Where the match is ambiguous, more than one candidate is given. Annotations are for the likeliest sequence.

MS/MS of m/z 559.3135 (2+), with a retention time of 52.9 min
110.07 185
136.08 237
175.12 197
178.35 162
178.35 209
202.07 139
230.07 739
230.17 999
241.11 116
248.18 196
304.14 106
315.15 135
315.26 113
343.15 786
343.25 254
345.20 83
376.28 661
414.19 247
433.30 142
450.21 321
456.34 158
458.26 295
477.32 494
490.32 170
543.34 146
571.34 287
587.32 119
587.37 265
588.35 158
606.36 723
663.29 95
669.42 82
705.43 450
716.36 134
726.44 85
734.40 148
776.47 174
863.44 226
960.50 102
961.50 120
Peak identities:
175.12,y1 +R
450.21,y4 +GMS
343.25,b1 +(tmt)-L
456.34,b2 +I
315.26,a1
230.17,tag ion
First choice: (tmt)-LIPDGMSR (confidence 90%)
Share of listed intensity explained: 20%
Observed mass: 1116.612 Da
Order not fixed by the main ion series: P3-D4, G5-S7

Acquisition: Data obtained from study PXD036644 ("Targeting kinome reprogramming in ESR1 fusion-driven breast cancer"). Species in the dataset: Homo sapiens and Mus musculus. Cryo-pulverized tumors lysed in 8M urea, LysC/trypsin digested, TMT11 labelled, high-pH RP fractionated (96 to 25 fractions); Fe-NTA phosphopeptide enrichment; Easy-nLC 1200 with Orbitrap Fusion Lumos, HCD. Experimental condition: material: patient-derived xenograft tumor; clinical group: ER-positive breast cancer; fraction: 04. The digestion used trypsin. The fragments were produced by HCD.